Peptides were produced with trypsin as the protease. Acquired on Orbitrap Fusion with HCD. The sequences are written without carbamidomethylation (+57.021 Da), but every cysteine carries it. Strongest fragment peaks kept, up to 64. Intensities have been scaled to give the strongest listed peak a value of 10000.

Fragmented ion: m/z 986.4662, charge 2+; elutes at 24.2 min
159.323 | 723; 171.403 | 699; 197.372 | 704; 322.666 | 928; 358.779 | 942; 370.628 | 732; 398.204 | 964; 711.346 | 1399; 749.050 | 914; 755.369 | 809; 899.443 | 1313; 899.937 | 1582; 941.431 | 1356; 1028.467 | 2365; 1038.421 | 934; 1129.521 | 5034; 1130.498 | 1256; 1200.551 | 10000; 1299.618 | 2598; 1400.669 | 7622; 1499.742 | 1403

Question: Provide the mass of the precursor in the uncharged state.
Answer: 1970.918 Da; that is (m/z − 1.00728) times 2.

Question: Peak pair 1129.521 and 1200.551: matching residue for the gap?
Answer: The distance between the peaks is 71.030, which fits the residue mass of alanine (A), 71.037.

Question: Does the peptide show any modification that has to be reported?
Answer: No, none.

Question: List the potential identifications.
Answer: {"SSPSNVTVATSTETYSGQR": "very strong, 99%"}

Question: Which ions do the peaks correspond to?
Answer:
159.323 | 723 [unassigned]; 171.403 | 699 [unassigned]; 197.372 | 704 [unassigned]; 322.666 | 928 [unassigned]; 358.779 | 942 [unassigned]; 370.628 | 732 [unassigned]; 398.204 | 964 [PSNV internal]; 711.346 | 1399 [y6]; 749.050 | 914 [unassigned]; 755.369 | 809 [b8-NH3]; 899.443 | 1313 [y17^2]; 899.937 | 1582 [y17^2 isotope]; 941.431 | 1356 [y8]; 1028.467 | 2365 [y9]; 1038.421 | 934 [unassigned]; 1129.521 | 5034 [y10]; 1130.498 | 1256 [unassigned]; 1200.551 | 10000 [y11]; 1299.618 | 2598 [y12]; 1400.669 | 7622 [y13]; 1499.742 | 1403 [y14]

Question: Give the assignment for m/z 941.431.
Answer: At m/z 941.431: y8, corresponding to the last 8 residues (TETYSGQR), charge 1+.

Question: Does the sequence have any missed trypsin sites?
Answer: No site was missed.